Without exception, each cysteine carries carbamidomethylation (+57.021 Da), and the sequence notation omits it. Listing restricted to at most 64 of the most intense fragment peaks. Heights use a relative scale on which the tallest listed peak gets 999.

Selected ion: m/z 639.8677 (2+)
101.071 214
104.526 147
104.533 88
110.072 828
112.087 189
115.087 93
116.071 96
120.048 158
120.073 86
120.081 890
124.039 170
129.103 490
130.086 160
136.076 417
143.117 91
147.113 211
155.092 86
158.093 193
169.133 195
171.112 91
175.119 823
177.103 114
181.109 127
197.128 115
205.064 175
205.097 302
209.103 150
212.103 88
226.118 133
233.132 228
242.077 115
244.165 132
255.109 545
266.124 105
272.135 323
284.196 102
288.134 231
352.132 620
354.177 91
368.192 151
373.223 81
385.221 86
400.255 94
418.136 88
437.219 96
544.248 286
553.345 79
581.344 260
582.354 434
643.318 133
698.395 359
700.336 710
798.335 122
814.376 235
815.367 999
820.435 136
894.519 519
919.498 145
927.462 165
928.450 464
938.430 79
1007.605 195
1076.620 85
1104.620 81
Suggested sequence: DRLPVPQQAVR 0.99
Elemental formula: C55H95N19O16 | Monoisotopic mass: 1277.7204 Da | Matched intensity: 30% | Cleavages seen: 5 of 10 | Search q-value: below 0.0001 | Protein: Dihydrofolate synthase/folylpolyglutamate synthase (folC, A0ABR4RHE8) | Position in protein: 272-282 | Species: Bordetella bronchiseptica | Neutral mass: 1277.721 Da | Residues whose order the peaks leave open: P4-V5, P6-V10
Annotated peaks: y1 at 175.119, b2-NH3 at 255.109, y8 at 894.519, y10^2 at 582.354, y6 at 698.395, b2 at 272.135, b5 at 581.344, Imm-Q at 101.071, y9 at 1007.605, y1-NH3 at 158.093, Imm-R-NH3 at 112.087, b3-NH3 at 368.192, internal PQQ at 354.177, b3 at 385.221, a10 at 1076.620, b10 at 1104.620, a5 at 553.345

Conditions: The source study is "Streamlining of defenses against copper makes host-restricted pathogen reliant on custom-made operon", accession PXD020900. The sample was obtained from Bordetella bronchiseptica. Digestion was done with trypsin. The peptides were measured on Q Exactive.